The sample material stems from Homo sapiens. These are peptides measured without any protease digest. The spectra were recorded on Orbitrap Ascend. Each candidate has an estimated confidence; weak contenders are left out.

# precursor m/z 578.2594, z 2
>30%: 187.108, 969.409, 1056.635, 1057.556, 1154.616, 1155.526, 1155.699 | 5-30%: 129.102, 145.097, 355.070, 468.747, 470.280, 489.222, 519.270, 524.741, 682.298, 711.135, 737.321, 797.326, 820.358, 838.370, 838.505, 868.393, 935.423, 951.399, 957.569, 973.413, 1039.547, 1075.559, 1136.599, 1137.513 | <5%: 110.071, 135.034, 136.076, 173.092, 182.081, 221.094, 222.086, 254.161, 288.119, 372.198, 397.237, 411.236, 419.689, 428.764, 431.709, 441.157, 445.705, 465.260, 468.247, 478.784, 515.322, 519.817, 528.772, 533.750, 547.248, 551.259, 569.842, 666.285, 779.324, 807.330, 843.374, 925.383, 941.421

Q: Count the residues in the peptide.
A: It has 11 residues.

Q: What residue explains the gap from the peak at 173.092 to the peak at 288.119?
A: The residue mass of aspartate (D) is 115.027, which matches the gap of 115.027.

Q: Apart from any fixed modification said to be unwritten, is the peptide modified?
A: None.

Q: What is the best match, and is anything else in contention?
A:
1. TADPSHQTMPA (99%)

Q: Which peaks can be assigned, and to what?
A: 187.11: y2, 868.39: y8, 173.09: b2, 288.12: b3, 737.32: b7, 838.37: b8, 419.69: b8^2+, 969.41: b9, 820.36: b8-H2O, 951.40: b9-H2O, 145.10: a2, 941.42: a9, 551.26: int(PSHQT), 682.30: int(PSHQTM), 110.07: Imm-H

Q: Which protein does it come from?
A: SPATS2-like protein (SPATS2L, Q9NUQ6), residues 414 to 424.

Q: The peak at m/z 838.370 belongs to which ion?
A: m/z 838.370 is identified as b8, representing the first 8 residues (TADPSHQT), charge 1+.

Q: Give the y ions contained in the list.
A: y2 and y8.